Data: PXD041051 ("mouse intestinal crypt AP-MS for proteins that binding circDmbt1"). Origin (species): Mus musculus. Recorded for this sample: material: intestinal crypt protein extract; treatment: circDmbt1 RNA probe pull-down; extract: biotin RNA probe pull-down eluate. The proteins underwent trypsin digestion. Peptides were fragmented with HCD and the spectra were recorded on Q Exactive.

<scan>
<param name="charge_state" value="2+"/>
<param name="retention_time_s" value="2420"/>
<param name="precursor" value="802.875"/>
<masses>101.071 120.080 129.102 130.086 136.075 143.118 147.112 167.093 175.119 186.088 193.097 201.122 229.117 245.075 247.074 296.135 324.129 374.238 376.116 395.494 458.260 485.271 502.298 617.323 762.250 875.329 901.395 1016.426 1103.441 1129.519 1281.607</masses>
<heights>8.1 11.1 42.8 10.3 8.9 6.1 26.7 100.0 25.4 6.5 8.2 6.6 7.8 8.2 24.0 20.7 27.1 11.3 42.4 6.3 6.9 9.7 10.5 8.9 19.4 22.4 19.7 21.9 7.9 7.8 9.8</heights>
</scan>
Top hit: H[Carbamidomethyl]EDC[Carbamidomethyl]YILDQGGLK (confidence 0.50); alternatively [Carbamidomethyl]-HEDC[Carbamidomethyl]YILDQGGLK (confidence 0.15); alternatively HE[Carbamidomethyl]DC[Carbamidomethyl]YILDQGGLK (confidence 0.10)
Measured neutral mass: 1603.735 Da
Assignments (first sequence): immonium Q at 101.071, y(1)-H2O at 129.102, y(1)-NH3 at 130.086, immonium Y at 136.075, y(1) at 147.112, a(1) at 167.093, int(QG) at 186.088, int(LD-CO) at 201.122, int(LD) at 229.117, int(ED) at 245.075, a(2) at 296.135, b(2) at 324.129, y(4) at 374.238, y(5)-NH3 at 485.271, y(5) at 502.298, y(6) at 617.323, b(5) at 762.250, b(6) at 875.329, b(8) at 1103.441, y(11) at 1281.607